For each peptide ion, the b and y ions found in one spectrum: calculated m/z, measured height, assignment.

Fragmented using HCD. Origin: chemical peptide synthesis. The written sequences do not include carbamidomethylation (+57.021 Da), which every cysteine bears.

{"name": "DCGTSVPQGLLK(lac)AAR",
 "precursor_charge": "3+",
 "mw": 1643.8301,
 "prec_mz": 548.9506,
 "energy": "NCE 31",
 "masses": [175.1190, 246.1561, 315.7003, 317.1932, 333.0863, 513.3087, 517.3093, 562.8430, 630.3933, 664.8294, 685.3936, 735.8665, 743.4774, 800.4988, 928.5574, 1025.6102],
 "heights": [10000, 1163, 1427, 2668, 2249, 7466, 3079, 363, 4473, 916, 1083, 1024, 842, 7300, 1198, 2068],
 "ann": ["y_1", "y_2", "y_5^2", "y_3", "b_3", "y_9^2", "y_4", "y_10^2", "y_5", "b_12^2", "y_13^2", "b_14^2", "y_6", "y_7", "y_8", "y_9"]}

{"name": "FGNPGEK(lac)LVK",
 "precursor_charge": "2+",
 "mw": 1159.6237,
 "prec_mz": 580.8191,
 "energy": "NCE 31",
 "masses": [147.1128, 205.0972, 246.1812, 319.1401, 359.2653, 373.2263, 401.6901, 416.1928, 421.7527, 473.2143, 478.7742, 559.3813, 602.2569, 688.4240, 745.4454, 802.3730, 842.4982, 915.4570, 956.5411, 1013.5626, 1014.5255],
 "heights": [4048, 5454, 1168, 4150, 608, 151, 205, 116, 8081, 37, 634, 1138, 68, 511, 1948, 165, 10000, 128, 914, 1782, 61],
 "ann": ["y_1", "b_2", "y_2", "b_3", "y_3", "y_6^2", "b_7^2", "b_4", "y_7^2", "b_5", "y_8^2", "y_4", "b_6", "y_5", "y_6", "b_7", "y_7", "b_8", "y_8", "y_9", "b_9"]}

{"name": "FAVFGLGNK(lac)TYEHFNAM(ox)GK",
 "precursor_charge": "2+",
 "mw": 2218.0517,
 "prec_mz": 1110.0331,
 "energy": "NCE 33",
 "masses": [147.1128, 204.1343, 219.1128, 318.1812, 351.1697, 536.2497, 683.3181, 820.3770, 1112.4829, 1584.7111],
 "heights": [1604, 2224, 10000, 4414, 1422, 1165, 1345, 1732, 1289, 1075],
 "ann": ["y_1", "y_2", "b_2", "b_3", "y_3", "y_5", "y_6", "y_7", "y_9", "y_13"]}

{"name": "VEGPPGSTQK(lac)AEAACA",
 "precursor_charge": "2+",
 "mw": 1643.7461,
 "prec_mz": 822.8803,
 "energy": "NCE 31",
 "masses": [229.1183, 286.1397, 383.1925, 480.2453, 511.2346, 527.2642, 537.2667, 554.7506, 562.7828, 592.2396, 624.2988, 627.3041, 662.8226, 725.3464, 792.3557, 853.4050, 920.4142, 1053.5211, 1124.5582, 1253.6008, 1324.6379, 1395.6750, 1416.6423],
 "heights": [4597, 3210, 2375, 1549, 252, 10000, 2045, 133, 5869, 139, 4617, 2336, 1669, 2468, 315, 3975, 169, 5898, 5933, 2761, 1636, 3689, 959],
 "ann": ["b_2", "b_3", "b_4", "b_5", "y_9^2", "b_10^2", "b_6", "y_10^2", "b_11^2", "y_6", "b_7", "b_12^2", "b_13^2", "b_8", "y_7", "b_9", "y_8", "b_10", "b_11", "b_12", "b_13", "b_14", "y_14"]}

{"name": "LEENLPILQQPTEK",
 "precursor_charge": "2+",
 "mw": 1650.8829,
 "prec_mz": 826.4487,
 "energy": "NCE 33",
 "masses": [147.1128, 243.1339, 276.1554, 372.1765, 377.2031, 422.2322, 474.2558, 486.2195, 527.3006, 599.3035, 602.3144, 696.3563, 730.3730, 843.4570, 956.5411, 1053.5939, 1166.6780, 1280.7208, 1409.7634],
 "heights": [725, 2617, 252, 847, 217, 1315, 3672, 1709, 515, 1416, 671, 116, 1037, 1716, 518, 10000, 640, 522, 254],
 "ann": ["y_1", "b_2", "y_2", "b_3", "y_3", "y_7^2", "y_4", "b_4", "y_9^2", "b_5", "y_5", "b_6", "y_6", "y_7", "y_8", "y_9", "y_10", "y_11", "y_12"]}

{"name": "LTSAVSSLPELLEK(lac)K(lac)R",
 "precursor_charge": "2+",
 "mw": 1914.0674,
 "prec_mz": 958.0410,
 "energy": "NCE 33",
 "masses": [175.1190, 215.1390, 302.1711, 373.2082, 375.2350, 472.2766, 559.3086, 575.3511, 578.8323, 635.3743, 646.3406, 704.3937, 817.4778, 930.5618, 1059.6045, 1156.6572, 1269.7413, 1356.7733, 1443.8053, 1542.8738, 1700.9429],
 "heights": [807, 510, 215, 544, 205, 313, 92, 555, 238, 79, 142, 468, 393, 611, 220, 10000, 1229, 1484, 3428, 739, 185],
 "ann": ["y_1", "b_2", "b_3", "b_4", "y_2", "b_5", "b_6", "y_3", "y_8^2", "y_9^2", "b_7", "y_4", "y_5", "y_6", "y_7", "y_8", "y_9", "y_10", "y_11", "y_12", "y_14"]}

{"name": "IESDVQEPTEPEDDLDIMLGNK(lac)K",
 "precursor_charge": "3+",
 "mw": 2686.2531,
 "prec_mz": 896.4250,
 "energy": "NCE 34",
 "masses": [147.1128, 243.1339, 330.1660, 347.2289, 445.1929, 461.2718, 518.2933, 544.2613, 631.3774, 672.3199, 762.4178, 780.3847, 801.3625, 844.9060, 875.5019, 898.4153, 943.9562, 990.5289, 999.4630, 1103.6129, 1128.5055, 1218.6399, 1333.6667, 1462.7094, 1559.7622],
 "heights": [4229, 2593, 1389, 3931, 1671, 2708, 9946, 1453, 7158, 2050, 7124, 2610, 3064, 457, 10000, 1002, 1233, 5542, 499, 3237, 1816, 1249, 1996, 1061, 3464],
 "ann": ["y_1", "b_2", "b_3", "y_2", "b_4", "y_3", "y_4", "b_5", "y_5", "b_6", "y_6", "y_13^2", "b_7", "y_14^2", "y_7", "b_8", "y_16^2", "y_8", "b_9", "y_9", "b_10", "y_10", "y_11", "y_12", "y_13"]}

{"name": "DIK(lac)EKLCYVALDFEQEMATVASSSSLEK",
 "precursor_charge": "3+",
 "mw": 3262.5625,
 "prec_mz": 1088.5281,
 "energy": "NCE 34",
 "masses": [147.1128, 215.1208, 229.1183, 276.1554, 389.2395, 400.2316, 476.2715, 563.3035, 650.3356, 737.3676, 808.4047],
 "heights": [3020, 1541, 1467, 2146, 1130, 891, 3240, 2637, 5513, 10000, 9219],
 "ann": ["y_1", "b_3^2", "b_2", "y_2", "y_3", "b_6^2", "y_4", "y_5", "y_6", "y_7", "y_8"]}

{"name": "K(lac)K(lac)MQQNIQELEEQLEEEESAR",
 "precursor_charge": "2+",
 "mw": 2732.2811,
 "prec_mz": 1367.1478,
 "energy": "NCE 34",
 "masses": [175.1190, 246.1561, 333.1881, 401.2395, 462.2307, 532.2800, 591.2733, 660.3385, 720.3159, 788.3971, 849.3585, 886.4302, 902.4400, 962.4425, 1015.5241, 1090.5011, 1219.5437, 1272.6252, 1348.5863, 1461.6704, 1590.7129, 1718.7715, 1831.8556, 1945.8986],
 "heights": [2396, 786, 2681, 10000, 2323, 5542, 3293, 1913, 3237, 1133, 3193, 217, 596, 3037, 1099, 2109, 3606, 282, 3691, 3572, 2448, 3254, 1066, 1105],
 "ann": ["y_1", "y_2", "y_3", "b_2", "y_4", "b_3", "y_5", "b_4", "y_6", "b_5", "y_7", "b_13^2", "b_6", "y_8", "b_7", "y_9", "y_10", "b_9", "y_11", "y_12", "y_13", "y_14", "y_15", "y_16"]}